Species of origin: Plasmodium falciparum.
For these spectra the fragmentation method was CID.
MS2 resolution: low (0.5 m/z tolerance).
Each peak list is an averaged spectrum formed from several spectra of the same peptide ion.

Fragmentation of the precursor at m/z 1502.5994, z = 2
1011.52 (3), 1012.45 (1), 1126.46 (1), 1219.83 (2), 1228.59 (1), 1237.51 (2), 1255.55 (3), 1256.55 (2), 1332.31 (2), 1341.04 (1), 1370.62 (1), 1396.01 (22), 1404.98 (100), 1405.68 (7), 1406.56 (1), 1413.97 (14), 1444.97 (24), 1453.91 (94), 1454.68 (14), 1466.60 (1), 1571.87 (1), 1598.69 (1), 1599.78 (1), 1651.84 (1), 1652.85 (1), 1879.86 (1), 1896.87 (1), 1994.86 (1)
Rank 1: LQEGS(+79.97)VC(+57.02)RS(+79.97)TKDIDEDNYNNEETK
Posterior probability: 60%
Alternative assignments: LQEGS(+79.97)VC(+57.02)RST(+79.97)KDIDEDNYNNEETK, 25%; LQEGSVC(+57.02)RS(+79.97)T(+79.97)KDIDEDNYNNEETK, 5%
Peak assignments (best match):
m/z 1011.52: y8+
m/z 1012.45: y8+ isotope
m/z 1126.46: y9+
m/z 1255.55: y10+
m/z 1256.55: y10+ isotope
m/z 1370.62: y11+
m/z 1453.91: prec-H3PO4++
m/z 1651.84: b14-H3PO4+
m/z 1652.85: b14-H3PO4+ isotope
m/z 1896.87: y16-H3PO4+